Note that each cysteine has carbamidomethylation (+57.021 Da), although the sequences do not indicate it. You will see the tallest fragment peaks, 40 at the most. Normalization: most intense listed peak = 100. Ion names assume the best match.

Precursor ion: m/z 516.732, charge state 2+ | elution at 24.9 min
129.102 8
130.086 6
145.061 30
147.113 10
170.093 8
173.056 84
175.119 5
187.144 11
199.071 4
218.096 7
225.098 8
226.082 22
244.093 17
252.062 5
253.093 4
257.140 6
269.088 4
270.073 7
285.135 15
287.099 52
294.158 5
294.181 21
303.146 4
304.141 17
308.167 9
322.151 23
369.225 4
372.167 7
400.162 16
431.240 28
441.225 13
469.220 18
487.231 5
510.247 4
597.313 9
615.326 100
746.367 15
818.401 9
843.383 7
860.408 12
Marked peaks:
- y1-18, 129.102
- y1-17, 130.086
- a1, 145.061
- y1, 147.113
- b1, 173.056
- int SH, 225.098
- int HF-28, 257.140
- b2-18, 269.088
- b2-17, 270.073
- int HF, 285.135
- b2, 287.099
- y2, 294.181
- int PSH-18, 304.141
- y5^2, 308.167
- int PSH, 322.151
- int SHF, 372.167
- y3, 431.240
- int PSHF, 469.220
- y5-18, 597.313
- y5, 615.326
- y6, 746.367
- y7-17, 843.383
- y7, 860.408
Best candidate: [+43.0058]-ENMPSHFK (0.99)
Mods: carbamylation on the N-terminus
Monoisotopic mass: 1031.4495 Da
Intensity explained: 78%
Cleavages seen: 6 of 7
Protein: Phosphatidylinositol 5-phosphate 4-kinase type-2 alpha (PIP4K2A, P48426)
Measured neutral mass: 1031.449 Da
Residues whose order the peaks leave open: P4-S5

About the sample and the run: organism=Homo sapiens. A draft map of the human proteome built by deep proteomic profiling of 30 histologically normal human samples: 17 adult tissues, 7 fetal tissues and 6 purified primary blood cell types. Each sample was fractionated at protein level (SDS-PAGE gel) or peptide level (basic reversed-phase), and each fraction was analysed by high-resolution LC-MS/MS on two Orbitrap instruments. Sample details: clinical group: histologically normal; time: adult; material: CD4+ T cells; extract: basic reversed-phase peptide fractionation; method: basic reversed-phase fractionation, LTQ Orbitrap Elite; fraction: 22. Digestion enzyme: trypsin. How were the ions fragmented? By HCD.